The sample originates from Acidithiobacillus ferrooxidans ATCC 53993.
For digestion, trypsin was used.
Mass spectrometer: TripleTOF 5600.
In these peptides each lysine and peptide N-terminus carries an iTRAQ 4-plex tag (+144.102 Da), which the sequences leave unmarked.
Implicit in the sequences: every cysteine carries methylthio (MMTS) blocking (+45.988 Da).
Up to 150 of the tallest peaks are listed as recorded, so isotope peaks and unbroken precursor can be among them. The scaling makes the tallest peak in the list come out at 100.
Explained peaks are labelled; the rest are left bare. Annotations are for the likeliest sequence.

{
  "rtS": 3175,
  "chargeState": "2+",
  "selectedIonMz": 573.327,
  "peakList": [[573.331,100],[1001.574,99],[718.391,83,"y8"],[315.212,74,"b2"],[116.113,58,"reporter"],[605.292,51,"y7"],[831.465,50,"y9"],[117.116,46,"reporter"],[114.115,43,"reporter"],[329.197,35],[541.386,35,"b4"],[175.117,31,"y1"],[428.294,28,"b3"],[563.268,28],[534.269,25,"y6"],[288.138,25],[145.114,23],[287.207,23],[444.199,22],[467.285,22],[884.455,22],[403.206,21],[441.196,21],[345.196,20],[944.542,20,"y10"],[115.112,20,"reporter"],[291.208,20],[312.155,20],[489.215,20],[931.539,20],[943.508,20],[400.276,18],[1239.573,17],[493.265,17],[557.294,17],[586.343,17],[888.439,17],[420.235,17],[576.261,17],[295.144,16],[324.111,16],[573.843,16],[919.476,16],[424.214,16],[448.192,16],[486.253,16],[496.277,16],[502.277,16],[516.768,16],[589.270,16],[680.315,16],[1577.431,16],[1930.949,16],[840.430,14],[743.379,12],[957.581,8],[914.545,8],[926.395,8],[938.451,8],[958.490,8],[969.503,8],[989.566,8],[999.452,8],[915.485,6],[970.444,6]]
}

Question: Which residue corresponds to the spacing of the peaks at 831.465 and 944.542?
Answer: The peaks are 113.077 apart, matching leucine or isoleucine (L/I) with residue mass 113.084.

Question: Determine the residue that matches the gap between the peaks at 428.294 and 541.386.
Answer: Measured gap 113.092 versus residue mass 113.084: a match to leucine or isoleucine (L/I).

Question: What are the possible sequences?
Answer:
* GIILAGGSGTR (90%)

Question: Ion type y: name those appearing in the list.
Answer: y1, y6, y7, y8, y9 and y10.

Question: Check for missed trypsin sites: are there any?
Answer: None.

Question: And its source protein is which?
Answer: Glucose-1-phosphate thymidylyltransferase (rfbA, A0A2W1K1N4), residues 5 to 15 (shared; other genes: 1).